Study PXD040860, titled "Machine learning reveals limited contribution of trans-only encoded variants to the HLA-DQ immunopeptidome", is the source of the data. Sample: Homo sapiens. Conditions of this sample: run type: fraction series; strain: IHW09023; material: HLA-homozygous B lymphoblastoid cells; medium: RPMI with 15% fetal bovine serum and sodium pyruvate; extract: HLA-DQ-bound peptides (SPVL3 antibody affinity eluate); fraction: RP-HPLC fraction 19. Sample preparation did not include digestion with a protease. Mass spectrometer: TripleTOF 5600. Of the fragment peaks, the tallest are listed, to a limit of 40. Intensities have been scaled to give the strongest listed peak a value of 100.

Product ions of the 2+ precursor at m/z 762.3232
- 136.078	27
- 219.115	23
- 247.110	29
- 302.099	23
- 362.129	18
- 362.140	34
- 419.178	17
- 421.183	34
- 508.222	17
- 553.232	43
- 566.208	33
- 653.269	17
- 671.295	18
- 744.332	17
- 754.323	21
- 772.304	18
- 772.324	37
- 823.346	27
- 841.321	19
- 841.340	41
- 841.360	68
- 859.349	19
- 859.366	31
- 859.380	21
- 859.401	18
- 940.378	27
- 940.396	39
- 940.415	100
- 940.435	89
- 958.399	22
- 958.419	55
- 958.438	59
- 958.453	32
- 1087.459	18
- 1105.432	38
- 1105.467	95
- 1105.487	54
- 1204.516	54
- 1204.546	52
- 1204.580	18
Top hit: DPAHSYTSVM(+15.99)VDGE
Match confidence: 99%
Close rivals: none found
Modifications: oxidation on M10 | Molecular formula: C63H94N16O26S | Error: +4.8 ppm | Explained intensity: 55% | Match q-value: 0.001 | Protein's organism: Homo sapiens
Peak labels:
136.078 → imm Y
219.115 → int VM(+15.99)-CO
247.110 → int VM(+15.99)
302.099 → y3-H2O
362.140 → int M(+15.99)VD
419.178 → y4
421.183 → b4
508.222 → b5
553.232 → b10++
566.208 → y5
653.269 → b6-H2O
671.295 → b6
744.332 → a7
754.323 → b7-H2O
772.324 → b7
841.340 → b8-H2O
859.366 → b8
940.415 → b9-H2O
958.419 → b9
1087.459 → b10-H2O
1105.467 → b10
1204.516 → b11